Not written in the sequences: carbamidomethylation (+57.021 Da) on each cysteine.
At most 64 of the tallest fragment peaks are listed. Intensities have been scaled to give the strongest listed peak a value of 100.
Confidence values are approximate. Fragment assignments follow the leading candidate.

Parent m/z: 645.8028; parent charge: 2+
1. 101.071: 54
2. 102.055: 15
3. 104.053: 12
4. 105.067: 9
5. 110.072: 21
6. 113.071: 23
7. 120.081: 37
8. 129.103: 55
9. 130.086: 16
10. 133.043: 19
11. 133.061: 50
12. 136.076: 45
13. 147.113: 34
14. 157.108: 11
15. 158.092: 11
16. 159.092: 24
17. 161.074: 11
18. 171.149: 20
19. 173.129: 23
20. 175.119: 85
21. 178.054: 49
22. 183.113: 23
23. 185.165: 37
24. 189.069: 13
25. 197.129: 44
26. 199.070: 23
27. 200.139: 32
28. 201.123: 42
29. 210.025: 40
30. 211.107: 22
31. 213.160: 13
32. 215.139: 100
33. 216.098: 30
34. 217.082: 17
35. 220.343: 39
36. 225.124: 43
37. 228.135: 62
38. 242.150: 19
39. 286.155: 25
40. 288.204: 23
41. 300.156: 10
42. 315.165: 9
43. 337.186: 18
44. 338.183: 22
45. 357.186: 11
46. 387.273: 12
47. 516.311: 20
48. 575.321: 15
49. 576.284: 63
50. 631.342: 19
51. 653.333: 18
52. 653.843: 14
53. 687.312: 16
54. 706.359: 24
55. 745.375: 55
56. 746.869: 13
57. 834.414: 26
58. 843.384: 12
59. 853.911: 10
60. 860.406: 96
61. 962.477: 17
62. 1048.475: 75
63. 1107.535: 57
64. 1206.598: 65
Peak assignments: 215.139 is a2, 860.406 is y7, 175.119 is y1, 1048.475 is y9, 225.124 is b2-H2O, 288.204 is y2, 516.311 is y4, 631.342 is y5, 102.055 is a1, 104.053 is M immonium, 387.273 is y3, 843.384 is y7-NH3, 158.092 is y1-NH3, 157.108 is y1-H2O, 300.156 is b3
Best hit: ELGMDNDEVLR 99%
Elemental formula: C52H87N15O21S | Theoretical neutral mass: 1289.5922 Da | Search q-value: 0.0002 | Order taken from the database: E1-L2, D5-N6

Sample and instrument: Proteins were subjected to digestion with trypsin. Data were collected on Orbitrap Fusion. Peaks come from MaxQuant's processed lists, in which most multiply charged fragments are given as 1+.